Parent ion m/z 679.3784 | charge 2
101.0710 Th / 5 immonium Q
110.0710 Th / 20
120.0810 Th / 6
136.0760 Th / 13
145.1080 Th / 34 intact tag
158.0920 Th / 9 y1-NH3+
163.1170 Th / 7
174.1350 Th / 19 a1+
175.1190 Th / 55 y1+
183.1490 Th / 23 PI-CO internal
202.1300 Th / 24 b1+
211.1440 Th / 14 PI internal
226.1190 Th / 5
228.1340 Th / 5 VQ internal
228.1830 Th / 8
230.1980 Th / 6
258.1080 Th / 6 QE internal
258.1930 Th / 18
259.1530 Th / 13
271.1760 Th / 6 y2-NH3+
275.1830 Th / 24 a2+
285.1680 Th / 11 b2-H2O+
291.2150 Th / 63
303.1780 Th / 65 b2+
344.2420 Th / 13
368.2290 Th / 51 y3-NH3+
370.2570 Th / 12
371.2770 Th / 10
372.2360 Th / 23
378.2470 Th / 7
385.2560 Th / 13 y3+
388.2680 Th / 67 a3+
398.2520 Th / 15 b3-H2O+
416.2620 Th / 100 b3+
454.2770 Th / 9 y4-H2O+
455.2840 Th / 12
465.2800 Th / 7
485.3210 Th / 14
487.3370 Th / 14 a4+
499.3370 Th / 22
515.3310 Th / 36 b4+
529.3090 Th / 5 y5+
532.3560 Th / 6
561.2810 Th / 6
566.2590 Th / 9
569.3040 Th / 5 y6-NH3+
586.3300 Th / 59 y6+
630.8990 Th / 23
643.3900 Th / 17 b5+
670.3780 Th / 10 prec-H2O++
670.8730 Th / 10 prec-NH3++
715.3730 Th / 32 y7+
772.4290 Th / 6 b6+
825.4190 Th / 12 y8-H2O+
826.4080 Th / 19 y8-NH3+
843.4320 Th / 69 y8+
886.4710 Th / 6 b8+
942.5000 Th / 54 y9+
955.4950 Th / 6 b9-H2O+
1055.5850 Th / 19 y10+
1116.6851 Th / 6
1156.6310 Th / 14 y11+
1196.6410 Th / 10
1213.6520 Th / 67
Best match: [+144.1021]-GTLVQEGGSPIR [99%]
Chemical formula: C55[13C]3H100N17[15N]O19
Calculated monoisotopic mass: 1356.7483 Da
Precursor mass error: -4.5 ppm
Cleavages seen: 10 of 11
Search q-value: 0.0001
Termini: one end was not made by the enzyme

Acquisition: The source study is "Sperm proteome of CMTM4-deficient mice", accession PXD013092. The sample originates from Mus musculus. Recorded for this sample: material: sperm; itraq mix: Cmtm4 knockout and wild type. Digestion enzyme: trypsin. Mass spectrometer used: Q Exactive.